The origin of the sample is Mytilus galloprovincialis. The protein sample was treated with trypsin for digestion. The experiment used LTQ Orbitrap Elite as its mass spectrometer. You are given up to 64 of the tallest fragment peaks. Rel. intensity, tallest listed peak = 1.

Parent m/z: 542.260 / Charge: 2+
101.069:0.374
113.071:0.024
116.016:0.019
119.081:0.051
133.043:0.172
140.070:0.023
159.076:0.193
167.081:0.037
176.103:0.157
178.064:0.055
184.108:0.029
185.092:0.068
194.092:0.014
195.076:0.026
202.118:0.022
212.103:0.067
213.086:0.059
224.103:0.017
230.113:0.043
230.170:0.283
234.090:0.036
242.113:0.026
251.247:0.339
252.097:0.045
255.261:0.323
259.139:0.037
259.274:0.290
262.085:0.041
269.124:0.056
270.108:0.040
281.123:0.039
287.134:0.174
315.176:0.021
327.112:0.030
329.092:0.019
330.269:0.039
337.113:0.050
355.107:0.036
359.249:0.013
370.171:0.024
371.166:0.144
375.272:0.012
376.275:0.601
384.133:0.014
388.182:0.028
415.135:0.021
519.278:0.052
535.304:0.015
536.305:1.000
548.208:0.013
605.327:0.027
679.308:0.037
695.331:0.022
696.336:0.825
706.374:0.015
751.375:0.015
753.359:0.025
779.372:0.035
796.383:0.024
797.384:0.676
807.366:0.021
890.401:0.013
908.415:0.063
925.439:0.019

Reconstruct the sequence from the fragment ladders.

With m/z 542.260 and charge 2+, the precursor has a neutral mass of 1082.505 Da.

y series from the C-terminal end, starting value H2O + H+ (19.018):
y1 376.275: +357.257 = K(+229.16)
y2 536.305: +160.030 = C(+57.02)
y3 696.336: +160.031 = C(+57.02)
y4 797.384: +101.048 = T
y5 925.439: +128.055 = Q
From the last y ion to the intact peptide (MH+): 158.07 = tentatively A + S, or G + T, order unknown

b series from the N-terminal end, starting value H+ (1.007):
b2 159.076: +158.069 = tentatively A + S, or G + T, order unknown
b3 287.134: +128.058 = Q
b4 388.182: +101.048 = T
b5 548.208: +160.026 = C(+57.02)
Delta mass, final b ion to full peptide (MH+ minus water): 517.29 = tentatively C(+57.02) + K(+229.16), order unknown

Sequence with mass gaps: [158.069 Da]QTC[+57.0215]C[+57.0215]K[+229.1629].

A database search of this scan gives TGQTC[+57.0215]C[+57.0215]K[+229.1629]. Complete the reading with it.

158.069: TG, 158.069 by calculation
Its calculated mass is 1082.505 Da, and the precursor gives 1082.505.

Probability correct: 0.98
Assignments: Q immonium at 101.069, C(cam) immonium at 133.043, b2 at 159.076, internal QT-CO at 202.118, internal QT-H2O at 212.103, internal QT at 230.113, whole tag at 230.170, internal TC[+57.0215]-CO at 234.090, a3 at 259.139, internal TC[+57.0215] at 262.085, b3-H2O at 269.124, b3-NH3 at 270.108, b3 at 287.134, y1-NH3 at 359.249, b4-H2O at 370.171, y1 at 376.275, b4 at 388.182, y2-NH3 at 519.278, y2 at 536.305, b5 at 548.208, y3-NH3 at 679.308, y3 at 696.336, y4-H2O at 779.372, y4 at 797.384, y5-NH3 at 908.415, y5 at 925.439